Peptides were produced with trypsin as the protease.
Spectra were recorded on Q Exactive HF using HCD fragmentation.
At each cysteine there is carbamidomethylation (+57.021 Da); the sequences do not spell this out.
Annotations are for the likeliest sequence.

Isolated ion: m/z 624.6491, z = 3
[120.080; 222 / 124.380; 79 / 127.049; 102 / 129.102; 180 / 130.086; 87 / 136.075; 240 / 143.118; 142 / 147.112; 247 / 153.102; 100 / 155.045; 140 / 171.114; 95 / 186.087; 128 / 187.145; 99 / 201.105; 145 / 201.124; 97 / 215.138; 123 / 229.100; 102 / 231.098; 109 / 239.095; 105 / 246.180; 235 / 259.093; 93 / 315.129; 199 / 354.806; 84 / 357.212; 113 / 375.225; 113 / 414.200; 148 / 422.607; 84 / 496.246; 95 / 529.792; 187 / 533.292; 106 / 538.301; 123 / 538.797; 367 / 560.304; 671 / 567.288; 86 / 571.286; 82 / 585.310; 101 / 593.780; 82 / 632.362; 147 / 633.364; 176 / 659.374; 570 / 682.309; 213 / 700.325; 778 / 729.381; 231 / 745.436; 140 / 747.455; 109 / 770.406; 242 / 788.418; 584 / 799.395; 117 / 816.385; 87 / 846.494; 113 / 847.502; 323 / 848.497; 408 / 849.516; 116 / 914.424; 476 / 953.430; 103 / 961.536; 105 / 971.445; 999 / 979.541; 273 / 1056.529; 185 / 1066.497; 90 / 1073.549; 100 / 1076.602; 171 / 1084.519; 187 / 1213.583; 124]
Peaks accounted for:
y1 147.112
y2 246.180
y3 375.225
y5 560.304
y6 659.374
y7 788.418
y10 1073.549
b5 585.310
b6 700.325
b7 799.395
b8 914.424
b9 971.445
b10 1084.519
b11 1213.583
y1-H2O 129.102
y1-NH3 130.086
y3-H2O 357.212
y7-H2O 770.406
y10-NH3 1056.529
b4-H2O 496.246
b5-H2O 567.288
b6-H2O 682.309
b9-H2O 953.430
a2 215.138
int(GL-CO) 143.118
int(GL) 171.114
int(GQ) 186.087
int(GQE) 315.129
int(EVGQ) 414.200
Assignment: EIRDADVDGLEVGQEVK (prob. 99%)
Molecular formula: C78H130N22O31
Intensity explained: 59%
Measured neutral mass: 1870.925 Da
Residues whose order the peaks leave open: E1-A5, G13-Q14